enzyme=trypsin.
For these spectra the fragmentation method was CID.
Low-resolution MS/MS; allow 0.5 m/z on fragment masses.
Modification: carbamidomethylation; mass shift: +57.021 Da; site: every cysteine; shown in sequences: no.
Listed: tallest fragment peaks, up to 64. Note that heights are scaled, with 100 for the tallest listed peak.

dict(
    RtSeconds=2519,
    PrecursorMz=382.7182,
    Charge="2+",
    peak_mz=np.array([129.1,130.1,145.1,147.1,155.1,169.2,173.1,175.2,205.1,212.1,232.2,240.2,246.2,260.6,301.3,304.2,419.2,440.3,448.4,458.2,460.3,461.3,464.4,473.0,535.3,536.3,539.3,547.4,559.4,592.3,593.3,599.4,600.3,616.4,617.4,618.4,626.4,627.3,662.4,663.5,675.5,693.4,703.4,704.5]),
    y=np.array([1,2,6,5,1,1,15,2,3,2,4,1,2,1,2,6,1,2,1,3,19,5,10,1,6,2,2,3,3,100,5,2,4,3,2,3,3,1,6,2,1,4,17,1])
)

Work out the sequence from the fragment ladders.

The precursor at m/z 382.7182 with charge 2+ has a neutral mass of 763.422 Da.

With water plus a proton (19.018) as the starting point, the y ladder from the C-terminus reads:
y1 147.1: +128.1 = K/Q
y 464.4: +317.3 = possibly M + W (order not shown)
y 535.3: +70.9 = A
y 592.3: +57.0 = G
y 693.4: +101.1 = T
From: last y ion; to: whole peptide (MH+); difference: 71.0 = A

The b series goes from the N-terminus, and its starting value is a proton (1.007):
b2 173.1: +172.1 = possibly A + T, or D + G (order not shown)
b 618.4: +445.3 = a gap, not read here
The whole peptide (MH+ - H2O) lies 128.0 above the last b ion, matching K/Q

These steps get as far as ATGA[317.3](K/Q), leaving the gaps open.

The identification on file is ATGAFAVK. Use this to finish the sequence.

FAV weighs 317.174, for the gap of 317.3.
Its calculated mass is 763.423 Da, and the precursor gives 763.422.

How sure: firm, 99%
Marked peaks: y1-NH3 at 130.1 | a2 at 145.1 | y1 at 147.1 | b2 at 173.1 | b3-H2O at 212.1 | y4 at 464.4 | y5 at 535.3 | y5+i at 536.3 | y6 at 592.3 | y6+i at 593.3 | b7-H2O at 600.3 | b7 at 618.4 | y7 at 693.4